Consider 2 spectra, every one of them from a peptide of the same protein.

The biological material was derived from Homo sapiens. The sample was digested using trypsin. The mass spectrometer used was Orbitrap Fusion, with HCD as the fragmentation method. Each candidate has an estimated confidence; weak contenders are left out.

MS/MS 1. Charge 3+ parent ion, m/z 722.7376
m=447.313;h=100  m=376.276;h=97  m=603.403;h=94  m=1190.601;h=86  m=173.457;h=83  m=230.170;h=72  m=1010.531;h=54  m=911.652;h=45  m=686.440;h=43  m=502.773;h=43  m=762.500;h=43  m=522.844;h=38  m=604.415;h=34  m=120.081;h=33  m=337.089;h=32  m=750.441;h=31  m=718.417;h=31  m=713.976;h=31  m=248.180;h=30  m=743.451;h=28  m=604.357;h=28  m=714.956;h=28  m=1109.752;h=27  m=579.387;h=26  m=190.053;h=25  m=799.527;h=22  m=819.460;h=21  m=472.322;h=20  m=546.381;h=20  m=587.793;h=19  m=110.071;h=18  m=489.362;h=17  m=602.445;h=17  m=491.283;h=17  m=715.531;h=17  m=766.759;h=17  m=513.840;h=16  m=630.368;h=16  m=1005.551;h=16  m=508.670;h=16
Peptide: (tmt)-NFINTNAADIIM(ox)GVAK(tmt)
ID confidence: confident
Matched peaks: y2+ = 447.313, y1+ = 376.276, y4+ = 603.403, b9+ = 1190.601, cleaved tag = 230.170, y5-CH4SO+ = 686.440, imm F = 120.081, y5+ = 750.441, y6-CH4SO+ = 799.527, b5+ = 819.460, y3+ = 546.381, b2+ = 491.283

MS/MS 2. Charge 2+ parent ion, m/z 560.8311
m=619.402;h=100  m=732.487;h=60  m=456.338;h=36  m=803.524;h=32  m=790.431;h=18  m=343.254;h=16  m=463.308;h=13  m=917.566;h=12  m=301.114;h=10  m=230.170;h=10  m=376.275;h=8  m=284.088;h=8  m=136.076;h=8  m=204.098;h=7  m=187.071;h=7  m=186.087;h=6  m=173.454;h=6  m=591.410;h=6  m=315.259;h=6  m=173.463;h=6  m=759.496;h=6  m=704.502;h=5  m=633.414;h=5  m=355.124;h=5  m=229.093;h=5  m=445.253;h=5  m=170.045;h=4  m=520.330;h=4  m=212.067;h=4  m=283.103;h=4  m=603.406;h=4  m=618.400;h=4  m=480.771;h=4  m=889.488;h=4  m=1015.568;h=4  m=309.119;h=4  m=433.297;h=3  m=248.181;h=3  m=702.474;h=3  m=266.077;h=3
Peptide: (tmt)-IIYIANNA
ID confidence: confident
Matched peaks: b3+ = 619.402, b4+ = 732.487, b2+ = 456.338, b5+ = 803.524, b1+ = 343.254, b6+ = 917.566, y3-NH3+ = 301.114, cleaved tag = 230.170, imm Y = 136.076, y2+ = 204.098, y2-NH3+ = 187.071, y2-H2O+ = 186.087, a3+ = 591.410, a1+ = 315.259, int. NN = 229.093

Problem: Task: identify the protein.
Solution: Enkurin (ENKUR, Q8TC29).

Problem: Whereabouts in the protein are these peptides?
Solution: NFINTNAADIIMGVAK (104-119), IIYIANNA (249-256).

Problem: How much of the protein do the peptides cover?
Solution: A total of 24 of 256 residues (9%).